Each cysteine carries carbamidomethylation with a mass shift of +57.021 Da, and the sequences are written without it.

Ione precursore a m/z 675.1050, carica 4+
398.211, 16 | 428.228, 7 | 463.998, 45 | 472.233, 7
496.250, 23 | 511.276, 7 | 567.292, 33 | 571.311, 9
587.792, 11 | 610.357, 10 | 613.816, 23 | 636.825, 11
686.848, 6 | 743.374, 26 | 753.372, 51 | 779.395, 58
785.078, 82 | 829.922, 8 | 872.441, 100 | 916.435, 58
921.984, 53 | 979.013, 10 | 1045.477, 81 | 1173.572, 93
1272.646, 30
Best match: DTKPGDKLVSVADVVKEYWATYGR (good)
Chemical formula: C122H189N31O38; Monoisotopic mass: 2696.3810 Da; Mass error: +3.7 ppm
Ions assigned:
496.250	y4+
567.292	y5+
753.372	y6+
916.435	y7+
1045.477	y8+
1173.572	y9+
1272.646	y10+
636.825	y10++
779.395	y13++
872.441	y15++
921.984	y16++
785.078	y21+++
428.228	b8++
610.357	internal-PGDKLV

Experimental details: Derived from Arabidopsis thaliana. Experimental condition: strain: Col-0; time: 2.5 weeks growth; medium: soil, 16 hour photoperiod. Digest: trypsin. The instrument was Q Exactive.